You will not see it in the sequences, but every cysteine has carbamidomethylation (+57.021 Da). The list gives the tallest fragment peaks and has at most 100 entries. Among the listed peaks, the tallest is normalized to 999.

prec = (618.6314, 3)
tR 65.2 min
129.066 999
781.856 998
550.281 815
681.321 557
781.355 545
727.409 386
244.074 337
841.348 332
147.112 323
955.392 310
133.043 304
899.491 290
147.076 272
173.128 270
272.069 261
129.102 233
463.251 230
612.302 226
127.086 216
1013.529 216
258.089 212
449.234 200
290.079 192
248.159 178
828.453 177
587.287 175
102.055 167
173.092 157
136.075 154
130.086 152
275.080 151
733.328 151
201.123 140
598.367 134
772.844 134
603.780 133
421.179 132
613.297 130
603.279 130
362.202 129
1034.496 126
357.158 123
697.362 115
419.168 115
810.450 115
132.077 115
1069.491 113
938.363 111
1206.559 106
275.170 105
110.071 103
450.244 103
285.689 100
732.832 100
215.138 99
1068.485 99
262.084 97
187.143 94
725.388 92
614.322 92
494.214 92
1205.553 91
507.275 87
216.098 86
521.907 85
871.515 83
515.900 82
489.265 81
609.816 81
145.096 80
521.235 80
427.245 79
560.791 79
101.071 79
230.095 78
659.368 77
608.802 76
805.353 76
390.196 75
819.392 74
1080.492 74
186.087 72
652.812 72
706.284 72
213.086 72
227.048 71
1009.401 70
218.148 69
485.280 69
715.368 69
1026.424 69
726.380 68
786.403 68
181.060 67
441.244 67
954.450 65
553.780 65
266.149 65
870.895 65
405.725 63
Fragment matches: 101.071 immonium Q; 102.055 immonium E; 129.102 y1-18; 130.086 y1-17; 133.043 immonium C(cam); 147.112 y1; 248.159 y2; 405.725 b7-18^2+; 421.179 y7^2+; 441.244 b8-18^2+; 450.244 b8^2+; 463.251 y4; 485.280 b4; 507.275 b9^2+; 550.281 y5; 587.287 b10^2+; 598.367 b5; 652.812 b11^2+; 681.321 y6; 727.409 b6; 810.450 b7-18; 828.453 b7; 841.348 y7; 870.895 y15^2+; 899.491 b8; 938.363 y8-17; 955.392 y8; 1009.401 y9-17; 1013.529 b9; 1026.424 y9
Sequence: INRTLETANCMSSQTK
Conf.: secure
Calculated monoisotopic mass: 1852.8771 Da
From protein: Carnitine O-palmitoyltransferase 1, liver isoform (CPT1A, P50416)
Location: 87-102
Protein's organism: Homo sapiens
Measured neutral mass: 1852.872 Da
Stretches of unproven order: N2-T4, S13-Q14
Likely also present: ECPCVHNNDLYSSGAK, 3+, precursor 617.60. Ions: 218.148 y2; 275.170 y3; 290.079 b2; 362.202 y4; 449.234 y5; 954.450 y9; 1068.485 y10; 1205.553 y11

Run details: The sample was obtained from Homo sapiens. Sample details: material: colorectal tissue, microdissected cells (FFPE); clinical group: normal mucosa. Enzyme used for proteolysis: trypsin. Which fragmentation method? HCD.